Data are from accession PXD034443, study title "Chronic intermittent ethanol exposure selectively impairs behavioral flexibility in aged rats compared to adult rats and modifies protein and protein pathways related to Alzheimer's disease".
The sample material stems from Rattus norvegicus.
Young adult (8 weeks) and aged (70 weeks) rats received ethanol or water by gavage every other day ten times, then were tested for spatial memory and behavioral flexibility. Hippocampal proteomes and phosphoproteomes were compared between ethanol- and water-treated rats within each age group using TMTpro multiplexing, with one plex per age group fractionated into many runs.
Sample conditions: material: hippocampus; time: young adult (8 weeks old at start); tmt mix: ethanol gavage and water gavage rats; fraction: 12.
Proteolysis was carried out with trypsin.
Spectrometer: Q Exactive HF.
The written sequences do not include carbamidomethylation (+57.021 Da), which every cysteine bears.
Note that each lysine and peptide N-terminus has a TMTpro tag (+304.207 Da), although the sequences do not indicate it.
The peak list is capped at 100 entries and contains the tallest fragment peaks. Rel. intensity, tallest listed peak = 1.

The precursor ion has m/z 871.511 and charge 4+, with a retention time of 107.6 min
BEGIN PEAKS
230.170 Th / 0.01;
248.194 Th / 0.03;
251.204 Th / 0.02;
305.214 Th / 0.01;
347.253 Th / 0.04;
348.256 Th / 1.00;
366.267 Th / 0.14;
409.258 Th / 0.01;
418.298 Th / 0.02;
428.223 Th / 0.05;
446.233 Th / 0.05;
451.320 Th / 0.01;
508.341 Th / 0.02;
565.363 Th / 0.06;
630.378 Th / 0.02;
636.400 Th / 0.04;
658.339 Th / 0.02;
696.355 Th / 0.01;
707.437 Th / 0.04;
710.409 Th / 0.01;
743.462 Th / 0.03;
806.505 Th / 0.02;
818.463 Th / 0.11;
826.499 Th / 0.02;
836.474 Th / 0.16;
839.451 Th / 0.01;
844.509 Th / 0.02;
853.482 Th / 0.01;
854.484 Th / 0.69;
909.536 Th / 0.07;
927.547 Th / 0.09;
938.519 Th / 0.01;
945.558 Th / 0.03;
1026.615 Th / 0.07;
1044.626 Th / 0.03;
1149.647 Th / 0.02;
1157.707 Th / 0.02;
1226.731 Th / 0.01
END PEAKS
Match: LPDLTTVISVDAPLPGTLLLDEVVAAGGK (confidence 99%)
Modified residues: only the fixed ones | Formula: C146[13C]14H270N32[15N]4O48 | Matched intensity: 19% | Bonds covered: 14 of 28 | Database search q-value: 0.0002 | Taxon: Rattus norvegicus | Neutral mass: 3482.015 Da
Peak labels: cleaved tag at 305.214; b1+ at 418.298; y1+ at 451.320; y2+ at 508.341; y3+ at 565.363; b3+ at 630.378; y4+ at 636.400; y5+ at 707.437; b4+ at 743.462; y6+ at 806.505; b5-H2O+ at 826.499; b5+ at 844.509; b6-H2O+ at 927.547; b6+ at 945.558; b7-H2O+ at 1026.615; b7+ at 1044.626; y9+ at 1149.647; b8+ at 1157.707; b9-H2O+ at 1226.731